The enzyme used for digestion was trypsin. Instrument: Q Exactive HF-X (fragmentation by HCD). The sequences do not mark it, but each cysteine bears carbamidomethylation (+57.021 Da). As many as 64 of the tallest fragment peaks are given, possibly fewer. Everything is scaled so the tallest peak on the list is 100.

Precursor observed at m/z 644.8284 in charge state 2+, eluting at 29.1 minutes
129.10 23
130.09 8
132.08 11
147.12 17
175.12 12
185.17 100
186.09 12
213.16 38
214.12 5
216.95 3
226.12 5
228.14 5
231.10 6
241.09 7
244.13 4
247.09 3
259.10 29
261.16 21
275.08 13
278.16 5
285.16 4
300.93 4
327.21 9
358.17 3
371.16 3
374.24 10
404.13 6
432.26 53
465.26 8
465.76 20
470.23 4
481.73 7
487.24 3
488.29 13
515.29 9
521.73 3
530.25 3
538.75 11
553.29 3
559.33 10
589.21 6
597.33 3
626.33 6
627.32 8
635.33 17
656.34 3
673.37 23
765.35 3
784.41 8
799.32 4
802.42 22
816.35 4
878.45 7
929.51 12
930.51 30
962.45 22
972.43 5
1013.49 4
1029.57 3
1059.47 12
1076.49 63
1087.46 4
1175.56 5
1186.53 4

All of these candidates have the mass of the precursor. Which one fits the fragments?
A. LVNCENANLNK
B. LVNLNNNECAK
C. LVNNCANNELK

Candidate A. Matched b and y ions by option: 15 for A, 8 for B and 8 for C.

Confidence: near certain
Marked peaks:
y1 +K: 147.12
y2 +N: 261.16
y3 +L: 374.24
y4 +N: 488.29
y5 +A: 559.33
y6 +N: 673.37
y7 +E: 802.42
y8 +C: 962.45
y8++: 481.73
y9 +N: 1076.49
y9++: 538.75
y10 +V: 1175.56
b2 +LV: 213.16
b3 +N: 327.21
b4 +C: 487.24
y1-H2O: 129.10
y1-NH3: 130.09
y2-NH3: 244.13
y6-NH3: 656.34
y7-H2O: 784.41
y9-NH3: 1059.47
a2: 185.17
int NA: 186.09
int VN: 214.12
int NL: 228.14
int NC-CO: 247.09
int NC: 275.08
int NCE: 404.13